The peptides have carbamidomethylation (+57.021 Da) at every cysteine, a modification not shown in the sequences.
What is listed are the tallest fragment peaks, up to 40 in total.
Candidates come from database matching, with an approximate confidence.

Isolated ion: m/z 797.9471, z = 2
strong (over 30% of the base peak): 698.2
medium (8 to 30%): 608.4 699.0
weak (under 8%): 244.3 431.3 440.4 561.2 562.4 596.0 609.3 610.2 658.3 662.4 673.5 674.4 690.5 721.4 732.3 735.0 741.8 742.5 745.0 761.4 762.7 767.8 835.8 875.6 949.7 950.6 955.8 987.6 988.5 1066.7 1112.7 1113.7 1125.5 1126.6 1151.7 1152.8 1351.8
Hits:
1. LSPGQYDLLPAPVPK (99%)
Modified residues: none
Theoretical neutral mass: 1593.8766 Da
Share of listed intensity explained: 65%
Bonds covered: 7 of 14
Precursor neutral mass: 1593.880 Da
Order not shown by the fragments: L1-S2, P3-Y6, P10-A11, P12-V13, P14-K15
Fragment assignments: y13^2 698.2 | y6 608.4 | y7 721.4 | b9 987.6 | y2 244.3 | y9 949.7 | b7 761.4 | b13 1351.8 | b10-H2O 1066.7 | y4 440.4 | b9 M+1 988.5 | y9 M+1 950.6

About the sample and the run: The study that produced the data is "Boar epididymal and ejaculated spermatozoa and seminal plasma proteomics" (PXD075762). The biological material was derived from Sus scrofa domesticus. The digest was prepared with trypsin. Tandem mass spectra were obtained on LTQ Orbitrap Velos by means of CID fragmentation. Low-resolution MS/MS; allow 0.5 m/z on fragment masses.